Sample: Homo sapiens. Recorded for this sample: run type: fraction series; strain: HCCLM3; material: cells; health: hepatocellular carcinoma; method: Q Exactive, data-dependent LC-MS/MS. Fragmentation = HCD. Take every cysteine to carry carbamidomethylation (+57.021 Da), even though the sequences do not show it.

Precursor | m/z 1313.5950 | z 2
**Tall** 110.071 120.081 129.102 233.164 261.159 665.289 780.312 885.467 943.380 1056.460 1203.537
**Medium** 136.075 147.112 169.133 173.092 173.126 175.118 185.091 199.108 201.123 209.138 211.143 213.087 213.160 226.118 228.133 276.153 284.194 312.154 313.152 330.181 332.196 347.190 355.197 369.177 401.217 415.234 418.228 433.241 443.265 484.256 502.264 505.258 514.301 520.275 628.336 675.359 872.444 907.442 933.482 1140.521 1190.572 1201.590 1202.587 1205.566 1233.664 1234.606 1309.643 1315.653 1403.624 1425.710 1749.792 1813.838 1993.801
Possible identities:
* FLATSIASSDDDSLFIYDCSAAEK [0.99]
Modified residues: only the fixed ones
Calculated monoisotopic mass: 2625.1792 Da
Backbone bonds with an ion: 16 of 23
Organism: Homo sapiens
Precursor neutral mass: 2625.175 Da
Stretches of unproven order: F1-L2, A7-D12, S13-L14
Peak annotations: 120.081 immonium F, 129.102 y1-H2O+, 136.075 immonium Y, 147.112 y1+, 173.092 internal AT, 173.126 internal SI-CO, 201.123 internal SI, 233.164 a2+, 261.159 b2+, 276.153 y2+, 332.196 b3+, 347.190 y3+, 415.234 b4-H2O+, 418.228 y4+, 433.241 b4+, 502.264 b5-H2O+, 505.258 y5+, 520.275 b5+, 665.289 y6+, 780.312 y7+, 943.380 y8+, 1056.460 y9+, 1203.537 y10+, 1403.624 y12+, 1993.801 y18+